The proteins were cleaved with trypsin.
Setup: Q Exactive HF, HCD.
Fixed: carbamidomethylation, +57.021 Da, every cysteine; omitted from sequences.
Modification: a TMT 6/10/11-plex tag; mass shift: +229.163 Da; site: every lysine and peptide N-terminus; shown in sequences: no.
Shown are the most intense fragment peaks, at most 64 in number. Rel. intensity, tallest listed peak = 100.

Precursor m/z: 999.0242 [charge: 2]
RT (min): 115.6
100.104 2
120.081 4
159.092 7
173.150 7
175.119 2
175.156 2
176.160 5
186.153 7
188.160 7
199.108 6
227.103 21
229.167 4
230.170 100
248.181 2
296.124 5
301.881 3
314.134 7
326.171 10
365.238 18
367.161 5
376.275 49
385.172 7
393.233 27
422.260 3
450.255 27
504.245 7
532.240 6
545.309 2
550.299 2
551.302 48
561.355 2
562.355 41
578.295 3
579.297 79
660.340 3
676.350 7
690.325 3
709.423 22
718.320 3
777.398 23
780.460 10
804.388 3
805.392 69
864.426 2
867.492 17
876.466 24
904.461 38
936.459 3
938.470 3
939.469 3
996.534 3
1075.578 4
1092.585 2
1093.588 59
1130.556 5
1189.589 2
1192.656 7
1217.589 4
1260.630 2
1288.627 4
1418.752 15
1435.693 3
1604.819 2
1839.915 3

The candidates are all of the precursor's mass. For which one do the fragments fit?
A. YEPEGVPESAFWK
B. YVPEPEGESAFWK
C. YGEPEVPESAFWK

C fits best.

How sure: 0.99
Peak annotations: Imm-F at 120.081, Imm-W at 159.092, EP-28 internal at 199.108, EP internal at 227.103, whole tag at 230.170, PES-18 internal at 296.124, PES internal at 314.134, PEV internal at 326.171, a1 at 365.238, y1 at 376.275, PESA internal at 385.172, b1 at 393.233, a2 at 422.260, b2 at 450.255, PESAF internal at 532.240, a3 at 551.302, y2 at 562.355, b3 at 579.297, b4 at 676.350, y3 at 709.423, PESAFW internal at 718.320, a5 at 777.398, y4 at 780.460, b5 at 805.392, y5 at 867.492, a6 at 876.466, b6 at 904.461, y6 at 996.534, y7-18 at 1075.578, y7 at 1093.588, b8 at 1130.556, a9 at 1189.589, y8 at 1192.656, b9 at 1217.589, a10 at 1260.630, b10 at 1288.627, y10 at 1418.752, b11 at 1435.693, y12 at 1604.819